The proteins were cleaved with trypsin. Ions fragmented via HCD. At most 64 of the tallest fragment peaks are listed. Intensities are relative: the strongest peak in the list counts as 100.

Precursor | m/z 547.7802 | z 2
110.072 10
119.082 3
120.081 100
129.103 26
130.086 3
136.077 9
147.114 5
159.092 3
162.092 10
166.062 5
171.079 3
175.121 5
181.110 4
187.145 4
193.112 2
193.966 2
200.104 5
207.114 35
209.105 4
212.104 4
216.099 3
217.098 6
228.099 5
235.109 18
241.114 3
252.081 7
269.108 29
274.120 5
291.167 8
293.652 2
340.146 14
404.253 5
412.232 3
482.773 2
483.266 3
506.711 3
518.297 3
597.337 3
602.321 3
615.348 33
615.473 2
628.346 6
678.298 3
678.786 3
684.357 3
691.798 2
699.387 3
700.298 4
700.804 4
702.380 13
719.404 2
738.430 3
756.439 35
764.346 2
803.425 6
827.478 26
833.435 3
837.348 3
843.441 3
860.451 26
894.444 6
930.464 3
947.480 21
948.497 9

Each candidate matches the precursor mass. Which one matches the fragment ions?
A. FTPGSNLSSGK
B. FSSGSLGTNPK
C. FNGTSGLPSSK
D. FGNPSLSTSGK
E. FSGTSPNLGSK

Answer: E
b and y ion matches: 3 for A, 4 for B, 3 for C, 3 for D and 10 for E.

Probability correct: 99%
Peak identities: y1+ (147.114), y3+ (291.167), y4+ (404.253), y5+ (518.297), y6+ (615.348), y7+ (702.380), y8+ (803.425), y9+ (860.451), y10+ (947.480), b2+ (235.109), y1-H2O+ (129.103), y1-NH3+ (130.086), y6-H2O+ (597.337), y10-NH3+ (930.464), b2-H2O+ (217.098), b3-H2O+ (274.120), a2+ (207.114), internal PN (212.104), immonium F (120.081)